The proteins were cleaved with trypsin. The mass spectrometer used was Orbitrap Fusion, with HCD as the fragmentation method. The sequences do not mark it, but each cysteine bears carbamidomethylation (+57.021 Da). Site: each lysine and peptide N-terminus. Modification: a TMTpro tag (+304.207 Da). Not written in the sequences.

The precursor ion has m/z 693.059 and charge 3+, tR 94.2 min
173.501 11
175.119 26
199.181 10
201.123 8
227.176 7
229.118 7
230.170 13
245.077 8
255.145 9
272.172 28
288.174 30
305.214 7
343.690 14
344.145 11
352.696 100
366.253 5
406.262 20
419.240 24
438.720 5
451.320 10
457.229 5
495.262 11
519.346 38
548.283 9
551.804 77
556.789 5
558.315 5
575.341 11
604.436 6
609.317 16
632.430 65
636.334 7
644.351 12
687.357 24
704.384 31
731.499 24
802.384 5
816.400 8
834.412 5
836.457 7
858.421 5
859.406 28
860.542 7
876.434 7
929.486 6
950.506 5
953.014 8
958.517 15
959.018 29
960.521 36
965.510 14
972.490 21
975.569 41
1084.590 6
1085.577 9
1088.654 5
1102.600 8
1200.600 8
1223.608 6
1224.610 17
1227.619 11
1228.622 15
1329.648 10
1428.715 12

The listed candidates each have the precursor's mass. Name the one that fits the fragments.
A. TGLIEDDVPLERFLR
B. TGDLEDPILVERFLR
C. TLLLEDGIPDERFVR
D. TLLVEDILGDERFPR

D (TLLVEDILGDERFPR).

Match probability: 99%
Explained peaks:
| m/z | ion |
|---|---|
| 175.119 | y1 |
| 199.181 | LL-CO internal |
| 201.123 | VE-CO internal |
| 227.176 | LL internal |
| 229.118 | VE internal |
| 245.077 | ED internal |
| 255.145 | y2-NH3 |
| 272.172 | y2 |
| 288.174 | y4++ |
| 305.214 | whole tag |
| 343.690 | y5-H2O++ |
| 344.145 | VED internal |
| 352.696 | y5++ |
| 406.262 | b1 |
| 419.240 | y3 |
| 438.720 | y7++ |
| 457.229 | LVED internal |
| 495.262 | y8++ |
| 519.346 | b2 |
| 551.804 | y9++ |
| 558.315 | y4-NH3 |
| 575.341 | y4 |
| 604.436 | a3 |
| 609.317 | y10++ |
| 632.430 | b3 |
| 687.357 | y5-NH3 |
| 704.384 | y5 |
| 731.499 | b4 |
| 802.384 | y6-NH3 |
| 836.457 | y14++ |
| 858.421 | y7-H2O |
| 859.406 | y7-NH3 |
| 860.542 | b5 |
| 876.434 | y7 |
| 972.490 | y8-NH3 |
| 975.569 | b6 |
| 1084.590 | y9-H2O |
| 1085.577 | y9-NH3 |
| 1088.654 | b7 |
| 1102.600 | y9 |
| 1200.600 | y10-NH3 |
| 1329.648 | y11-NH3 |
| 1428.715 | y12-NH3 |